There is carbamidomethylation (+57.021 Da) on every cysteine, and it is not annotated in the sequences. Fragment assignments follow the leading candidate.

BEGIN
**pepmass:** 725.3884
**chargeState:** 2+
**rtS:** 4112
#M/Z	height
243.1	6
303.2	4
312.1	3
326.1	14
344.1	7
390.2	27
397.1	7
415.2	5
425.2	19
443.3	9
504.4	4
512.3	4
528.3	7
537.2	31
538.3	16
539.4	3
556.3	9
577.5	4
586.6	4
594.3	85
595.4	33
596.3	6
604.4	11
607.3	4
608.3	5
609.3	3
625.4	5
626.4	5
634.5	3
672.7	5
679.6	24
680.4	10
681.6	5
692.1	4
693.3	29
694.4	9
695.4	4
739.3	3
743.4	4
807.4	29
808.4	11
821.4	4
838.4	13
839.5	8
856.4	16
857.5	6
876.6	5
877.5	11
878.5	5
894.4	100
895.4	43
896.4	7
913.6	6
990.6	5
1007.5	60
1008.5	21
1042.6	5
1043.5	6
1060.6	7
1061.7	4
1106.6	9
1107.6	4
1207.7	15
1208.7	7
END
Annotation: 303.2 y(2) +QR, 390.2 y(3) +S, 537.2 y(4) +F, 594.3 y(5) +G, 693.3 y(6) +V, 807.4 y(7) +N, 894.4 y(8) +S, 1007.5 y(9) +I, 504.4 y(9)^2, 1106.6 y(10) +V, 1207.7 y(11) +T, 604.4 y(11)^2, 243.1 b(2) +IE, 344.1 b(3) +T, 443.3 b(4) +V, 556.3 b(5) +I, 856.4 b(8) +SNV, 913.6 b(9) +G, 1060.6 b(10) +F, 877.5 y(8)-17, 990.6 y(9)-17, 326.1 b(3)-18, 425.2 b(4)-18, 625.4 b(6)-18, 739.3 b(7)-18, 838.4 b(8)-18, 1042.6 b(10)-18, 1043.5 b(10)-17, 415.2 a(4), 528.3 a(5), 595.4 y(5) isotope, 694.4 y(6) isotope, 808.4 y(7) isotope, 857.5 b(8) isotope, 878.5 y(8)-17 isotope, 895.4 y(8) isotope, 1008.5 y(9) isotope, 1061.7 b(10) isotope, 1107.6 y(10) isotope, 1208.7 y(11) isotope
Putative peptide: IETVISNVGFSQR (prob. 99%)
Error: -0.1 ppm
Explained intensity: 83%
Backbone bonds with an ion: 10 of 12
Protein match: Valine--tRNA ligase (valS, Q5ZZL4)
Protein positions: 330-342
Residues the ladder does not order: I1-E2, Q12-R13

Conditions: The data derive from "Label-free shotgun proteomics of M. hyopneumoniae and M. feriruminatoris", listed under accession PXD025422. The study covers Mesomycoplasma hyopneumoniae 232 and Mycoplasma feriruminatoris. Experimental condition: strain: 232; material: cells; medium: Hayflick medium without glucose with 0.5% sodium pyruvate; time: 48 h growth. Proteins were cut into peptides with trypsin. Instrument: LTQ Orbitrap Velos, CID. Fragment tolerance: 0.5 m/z.